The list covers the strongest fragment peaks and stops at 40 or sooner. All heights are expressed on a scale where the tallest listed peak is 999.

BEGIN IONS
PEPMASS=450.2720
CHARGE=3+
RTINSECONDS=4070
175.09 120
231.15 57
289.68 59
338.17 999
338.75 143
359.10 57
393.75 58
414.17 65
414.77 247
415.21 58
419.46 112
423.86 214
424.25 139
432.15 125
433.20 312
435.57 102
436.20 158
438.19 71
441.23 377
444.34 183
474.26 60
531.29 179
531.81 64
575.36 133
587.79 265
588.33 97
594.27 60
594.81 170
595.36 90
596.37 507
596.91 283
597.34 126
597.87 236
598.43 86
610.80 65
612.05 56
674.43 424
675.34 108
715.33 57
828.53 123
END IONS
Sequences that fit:
  [TMTpro]-RVDVTWLR - near certain
Monoisotopic mass: 1347.7948 Da | Mass error: -0.4 ppm | Explained intensity: 41% | Source protein: TesB-like acyl-CoA thioesterase 5 (KY5_6742c, A0A291QIY5) | Order not shown by the fragments: V2-D3
Fragment matches: y1 = 175.09, b1(2+) = 231.15, y5(2+) or b3(2+) = 338.17, a1 = 433.20, b5(2+) = 438.19, precursor-H2O(3+) = 444.34, y3 = 474.26, b6(2+) = 531.29, y4 = 575.36, b7(2+) = 587.79, y5 = 674.43

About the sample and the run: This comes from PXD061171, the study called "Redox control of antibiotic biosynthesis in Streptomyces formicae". The sample was taken from Streptomyces formicae. The sample: material: whole-cell biomass; medium: SFM agar; time: 5 days growth. Proteolysis was carried out with trypsin. Instrument = Orbitrap Eclipse; fragmentation = CID. MS2 resolution: low (0.5 m/z tolerance).